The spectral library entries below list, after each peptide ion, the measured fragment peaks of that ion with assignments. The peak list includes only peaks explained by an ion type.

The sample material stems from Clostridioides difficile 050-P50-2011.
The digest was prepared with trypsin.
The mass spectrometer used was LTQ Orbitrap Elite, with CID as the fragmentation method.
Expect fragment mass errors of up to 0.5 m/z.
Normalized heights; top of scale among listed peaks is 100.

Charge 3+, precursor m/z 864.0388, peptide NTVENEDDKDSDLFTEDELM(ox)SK
968.40 : 100% <y8> / 738.42 : 77% <y6 or b13^2> / 812.07 : 59% <b14^2> / 681.89 : 58% <b12^2> / 1115.51 : 55% <y9> / 1179.36 : 48% <b20^2>
969.46 : 37% <y8 isotope> / 1188.33 : 34% <y20^2> / 1129.71 : 33% <y19-H2O^2> / 1138.42 : 29% <y19^2> / 1116.49 : 25% <y9 isotope> / 1105.81 : 24% <b19^2>
729.46 : 22% <b13-H2O^2> / 1475.64 : 17% <b13> / 984.47 : 16% <b17^2> / 1048.82 : 14% <b18^2> / 623.31 : 13% <y5> / 927.09 : 13% <b16^2>
558.42 : 13% <b5 or y9^2> / 1074.24 : 12% <y18^2> / 1362.55 : 11% <b12> / 381.18 : 11% <y3> / 950.40 : 10% <y8-H2O> / 494.31 : 10% <y4>
952.66 : 9% <y16^2> / 720.41 : 9% <y6-H2O>
Reliability: 0.99